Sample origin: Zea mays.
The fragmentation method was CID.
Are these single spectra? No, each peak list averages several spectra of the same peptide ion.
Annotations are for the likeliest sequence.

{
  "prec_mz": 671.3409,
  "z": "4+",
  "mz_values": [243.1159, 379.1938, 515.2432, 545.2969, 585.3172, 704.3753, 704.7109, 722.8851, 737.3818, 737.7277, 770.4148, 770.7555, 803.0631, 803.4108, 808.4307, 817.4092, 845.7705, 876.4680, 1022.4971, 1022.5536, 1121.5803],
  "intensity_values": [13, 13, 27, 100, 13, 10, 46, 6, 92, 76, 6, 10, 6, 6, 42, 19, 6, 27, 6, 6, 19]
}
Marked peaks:
y8: 876.4680
y10 2+ +GR: 545.2969
y17 3+: 585.3172
y21 3+: 737.3818
y22 3+ +V: 770.4148
y23 3+ +N: 808.4307
b13 2+: 704.3753
b16-NH3 2+: 817.4092
internal QN: 243.1159
y21 3+ isotope: 737.7277
y22 3+ isotope: 770.7555
Peptide: MQNVVEVEPGRPAADGRPSVGPTYR
Confidence: probable, 90%
Modified residues: none
Calculated mass: 2681.3344 Da
Share of listed intensity explained: 74%